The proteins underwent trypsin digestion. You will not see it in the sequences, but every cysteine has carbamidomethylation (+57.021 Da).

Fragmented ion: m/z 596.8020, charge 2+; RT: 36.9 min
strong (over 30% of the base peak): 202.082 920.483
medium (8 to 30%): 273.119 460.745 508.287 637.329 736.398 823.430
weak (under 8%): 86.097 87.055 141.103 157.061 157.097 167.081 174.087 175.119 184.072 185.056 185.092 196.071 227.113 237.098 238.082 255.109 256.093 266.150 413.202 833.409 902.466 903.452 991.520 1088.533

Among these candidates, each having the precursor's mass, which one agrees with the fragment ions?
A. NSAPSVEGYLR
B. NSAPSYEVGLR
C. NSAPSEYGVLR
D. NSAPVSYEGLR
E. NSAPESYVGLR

The peptide is NSAPSVEGYLR (A).

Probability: 0.99
What each peak is: L/I immonium (86.10), a_1 (87.06), PS-CO internal (157.10), PS-H2O internal (167.08), a_2 (174.09), y_1 (175.12), b_2-H2O (184.07), b_2-NH3 (185.06), PS internal (185.09), b_2 (202.08), b_3-H2O (255.11), b_3-NH3 (256.09), b_3 (273.12), PSVE internal (413.20), y_8^2 (460.75), y_4 (508.29), y_5 (637.33), y_6 (736.40), y_7 (823.43), y_8-H2O (902.47), y_8-NH3 (903.45), y_8 (920.48), y_9 (991.52)